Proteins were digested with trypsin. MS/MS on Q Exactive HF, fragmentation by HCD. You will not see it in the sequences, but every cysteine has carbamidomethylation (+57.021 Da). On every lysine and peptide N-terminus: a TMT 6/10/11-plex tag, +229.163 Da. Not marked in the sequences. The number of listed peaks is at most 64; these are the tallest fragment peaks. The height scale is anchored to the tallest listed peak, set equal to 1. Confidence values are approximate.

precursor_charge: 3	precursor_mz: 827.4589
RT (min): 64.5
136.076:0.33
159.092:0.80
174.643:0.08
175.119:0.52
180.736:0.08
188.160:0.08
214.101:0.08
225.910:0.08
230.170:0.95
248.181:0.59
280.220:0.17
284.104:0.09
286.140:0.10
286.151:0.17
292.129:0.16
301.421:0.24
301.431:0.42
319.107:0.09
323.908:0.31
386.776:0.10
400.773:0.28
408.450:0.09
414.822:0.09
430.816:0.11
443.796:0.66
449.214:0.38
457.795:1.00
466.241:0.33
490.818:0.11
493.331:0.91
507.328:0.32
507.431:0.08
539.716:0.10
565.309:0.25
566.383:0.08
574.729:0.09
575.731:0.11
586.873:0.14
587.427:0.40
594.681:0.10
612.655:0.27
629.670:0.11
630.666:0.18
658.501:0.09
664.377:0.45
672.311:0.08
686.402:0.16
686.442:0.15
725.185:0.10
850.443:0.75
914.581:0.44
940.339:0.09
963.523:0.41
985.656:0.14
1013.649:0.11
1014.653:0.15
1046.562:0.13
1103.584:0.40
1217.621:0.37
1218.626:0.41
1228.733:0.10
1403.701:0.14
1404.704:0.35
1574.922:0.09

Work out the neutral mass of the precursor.
2479.355 Da, from (m/z − 1.00728) × 3.

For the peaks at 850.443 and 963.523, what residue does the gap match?
The distance between the peaks is 113.080, which fits the residue mass of leucine or isoleucine (L/I), 113.084.

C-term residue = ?
Arginine, written R.

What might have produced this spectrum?
KVNNVWNGM[Oxidation]IGEVVYQR
How sure: 99%

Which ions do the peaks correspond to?
136.076 (Imm-Y), 159.092 (Imm-W), 175.119 (y1), 230.170 (tag ion), 286.140 (int. GEV), 286.151 (y2-NH3), 292.129 (int. YQ), 319.107 (int. NGM[Oxidation]), 400.773 (b3²⁺), 449.214 (y3-NH3), 457.795 (b4²⁺), 466.241 (y3), 507.328 (b5²⁺), 565.309 (y4), 587.427 (b1), 658.501 (a2), 664.377 (y5), 850.443 (y7), 914.581 (b4), 963.523 (y8), 985.656 (a5), 1013.649 (b5), 1046.562 (y9-CH4SO), 1103.584 (y10-CH4SO), 1217.621 (y11-CH4SO), 1218.626 (y11-CH4SO M+1), 1403.701 (y12-CH4SO)

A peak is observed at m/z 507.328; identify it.
m/z 507.328 is assigned as b5²⁺, that is, the first 5 residues (KVNNV), charge 2+.

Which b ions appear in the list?
b1, b3, b4 and b5.